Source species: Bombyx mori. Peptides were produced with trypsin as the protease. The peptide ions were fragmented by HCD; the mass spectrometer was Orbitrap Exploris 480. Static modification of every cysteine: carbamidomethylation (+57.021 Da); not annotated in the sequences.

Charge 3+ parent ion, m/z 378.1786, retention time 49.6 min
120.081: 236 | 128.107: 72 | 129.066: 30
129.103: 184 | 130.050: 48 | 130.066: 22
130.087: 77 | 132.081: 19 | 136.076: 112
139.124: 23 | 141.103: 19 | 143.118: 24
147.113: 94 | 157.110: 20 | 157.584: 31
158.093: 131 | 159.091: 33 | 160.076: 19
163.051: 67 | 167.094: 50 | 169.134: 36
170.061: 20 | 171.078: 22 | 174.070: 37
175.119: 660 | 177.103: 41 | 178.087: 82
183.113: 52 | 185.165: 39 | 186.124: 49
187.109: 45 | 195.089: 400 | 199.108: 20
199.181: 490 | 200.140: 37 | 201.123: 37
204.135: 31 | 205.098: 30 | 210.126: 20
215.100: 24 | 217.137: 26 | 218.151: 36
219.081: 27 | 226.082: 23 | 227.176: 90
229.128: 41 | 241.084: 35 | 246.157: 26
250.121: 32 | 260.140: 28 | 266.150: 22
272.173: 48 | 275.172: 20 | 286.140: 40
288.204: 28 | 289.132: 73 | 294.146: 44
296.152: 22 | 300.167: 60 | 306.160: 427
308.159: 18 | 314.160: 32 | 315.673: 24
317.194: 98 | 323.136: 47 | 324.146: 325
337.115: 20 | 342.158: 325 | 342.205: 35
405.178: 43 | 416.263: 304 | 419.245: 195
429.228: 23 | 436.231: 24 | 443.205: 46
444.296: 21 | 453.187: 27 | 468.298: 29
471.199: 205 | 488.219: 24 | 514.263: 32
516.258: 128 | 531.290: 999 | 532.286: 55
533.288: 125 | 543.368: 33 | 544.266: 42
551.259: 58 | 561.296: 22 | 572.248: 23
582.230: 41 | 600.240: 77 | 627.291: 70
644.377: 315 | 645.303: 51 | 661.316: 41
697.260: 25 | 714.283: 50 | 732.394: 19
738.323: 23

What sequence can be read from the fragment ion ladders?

Neutral mass 1131.514 Da (precursor m/z 378.1786, 3+).

Take water plus a proton (19.018) as the start and read the y series from the C-terminus:
y1 175.119: +156.101 = R
y2 306.160: +131.041 = M
y3 419.245: +113.085 = L/I
y4 533.288: +114.043 = N
Whole peptide (MH+) minus the last y ion: 599.23 = a gap, not read here

b series (read from the N-terminus; start 1.007, a proton):
b2 195.089: +194.082 = perhaps G + H (order unknown)
b3 342.158: +147.069 = F
b4 471.199: +129.041 = E
b5 600.240: +129.041 = E
b6 714.283: +114.043 = N
MH+ less water exceeds the last b ion by 400.23, corresponding to a gap, not read here

Together the steps give [194.082]FEENLMR, with each open stretch written as its mass. Read L as L or I.

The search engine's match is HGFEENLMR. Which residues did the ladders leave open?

194.082 = HG (calculated 194.080)
Calculated mass 1131.513 Da; observed 1131.514 Da.

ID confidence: 0.99
Assigned peaks: 175.119 y(1)+ +R | 306.160 y(2)+ +M | 419.245 y(3)+ +L | 210.126 y(3)++ | 533.288 y(4)+ +N | 195.089 b(2)+ +HG | 342.158 b(3)+ +F | 471.199 b(4)+ +E | 600.240 b(5)+ +E | 714.283 b(6)+ +N | 157.110 y(1)-H2O+ | 158.093 y(1)-NH3+ | 289.132 y(2)-NH3+ | 516.258 y(4)-NH3+ | 645.303 y(5)-NH3+ | 324.146 b(3)-H2O+ | 453.187 b(4)-H2O+ | 582.230 b(5)-H2O+ | 697.260 b(6)-NH3+ | 167.094 a(2)+ | 314.160 a(3)+ | 443.205 a(4)+ | 572.248 a(5)+ | 177.103 int GF-CO | 205.098 int GF | 488.219 int ENLM | 120.081 immonium F